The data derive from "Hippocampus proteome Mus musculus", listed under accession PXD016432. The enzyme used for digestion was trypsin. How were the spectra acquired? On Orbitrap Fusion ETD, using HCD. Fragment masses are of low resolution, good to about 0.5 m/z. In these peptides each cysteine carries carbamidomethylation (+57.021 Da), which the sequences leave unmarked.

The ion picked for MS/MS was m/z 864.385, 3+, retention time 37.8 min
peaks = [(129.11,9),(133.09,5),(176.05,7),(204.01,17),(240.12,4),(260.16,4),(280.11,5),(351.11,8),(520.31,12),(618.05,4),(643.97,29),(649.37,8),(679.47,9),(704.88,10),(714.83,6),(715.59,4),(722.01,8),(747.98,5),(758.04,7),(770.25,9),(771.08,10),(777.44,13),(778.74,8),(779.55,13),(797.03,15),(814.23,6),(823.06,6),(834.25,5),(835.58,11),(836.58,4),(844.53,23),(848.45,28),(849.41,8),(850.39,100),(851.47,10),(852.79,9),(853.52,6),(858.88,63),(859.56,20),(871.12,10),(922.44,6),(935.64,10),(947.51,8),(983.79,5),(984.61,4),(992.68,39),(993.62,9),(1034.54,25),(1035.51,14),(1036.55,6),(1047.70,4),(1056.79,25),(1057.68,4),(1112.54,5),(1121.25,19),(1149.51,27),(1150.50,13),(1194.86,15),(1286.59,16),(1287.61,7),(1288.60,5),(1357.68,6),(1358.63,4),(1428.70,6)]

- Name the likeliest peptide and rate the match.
  (+43.01)-CFEKNEAIQAAHDSVAQEGQCR
Estimated probability: 90%

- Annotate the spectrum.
  176.05: a1
204.01: b1
351.11: b2
520.31: y4
643.97: y11^2
649.37: y5
679.47: y12^2
714.83: y13^2
722.01: b12^2
777.44: y6
779.55: b13^2
797.03: y21^3
823.06: b14^2
835.58: y15^2
848.45: y7
849.41: y7 13C
858.88: parent-18^3
871.12: y16^2
922.44: b7
935.64: y17^2
947.51: y8
992.68: y18^2
1034.54: y9
1047.70: y19-18^2
1056.79: y19^2
1121.25: y20^2
1149.51: y10
1150.50: y10 13C
1194.86: y21^2
1286.59: y11
1357.68: y12
1358.63: y12 13C
1428.70: y13

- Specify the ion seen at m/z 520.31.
  Peak at m/z 520.31, assigned y4: the last 4 residues (GQCR), charge 1+.